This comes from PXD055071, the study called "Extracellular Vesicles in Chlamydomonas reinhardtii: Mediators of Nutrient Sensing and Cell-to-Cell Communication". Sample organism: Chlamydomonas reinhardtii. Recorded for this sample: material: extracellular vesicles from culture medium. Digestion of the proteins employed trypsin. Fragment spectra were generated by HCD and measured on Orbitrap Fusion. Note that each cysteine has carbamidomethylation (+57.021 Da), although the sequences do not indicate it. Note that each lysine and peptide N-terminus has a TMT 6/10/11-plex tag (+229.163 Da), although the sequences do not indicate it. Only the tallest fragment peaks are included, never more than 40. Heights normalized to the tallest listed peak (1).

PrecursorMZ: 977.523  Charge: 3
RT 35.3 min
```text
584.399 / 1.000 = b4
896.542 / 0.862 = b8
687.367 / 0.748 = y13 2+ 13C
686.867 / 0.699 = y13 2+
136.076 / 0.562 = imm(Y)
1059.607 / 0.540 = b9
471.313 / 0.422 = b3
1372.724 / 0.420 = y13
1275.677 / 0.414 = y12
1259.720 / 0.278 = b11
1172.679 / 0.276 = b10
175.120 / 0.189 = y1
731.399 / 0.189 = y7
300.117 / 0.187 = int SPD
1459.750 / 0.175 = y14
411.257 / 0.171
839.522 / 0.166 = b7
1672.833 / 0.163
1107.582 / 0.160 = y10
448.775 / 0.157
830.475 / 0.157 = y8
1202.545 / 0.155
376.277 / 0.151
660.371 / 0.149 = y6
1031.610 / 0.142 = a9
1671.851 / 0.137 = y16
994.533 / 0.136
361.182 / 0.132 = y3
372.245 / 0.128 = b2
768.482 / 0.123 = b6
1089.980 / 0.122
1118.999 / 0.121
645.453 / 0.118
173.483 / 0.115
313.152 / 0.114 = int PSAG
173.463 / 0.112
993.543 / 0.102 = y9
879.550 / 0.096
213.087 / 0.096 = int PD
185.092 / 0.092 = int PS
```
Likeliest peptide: AAVLPSAGYISPDSPPANYVASLVADR
Posterior probability: 99%
Modified residues: only the fixed ones
Chemical formula: C129[13C]4H209N32[15N]O41
Theoretical neutral mass: 2929.5388 Da
Matched intensity: 84%
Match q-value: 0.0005
Measured neutral mass: 2929.547 Da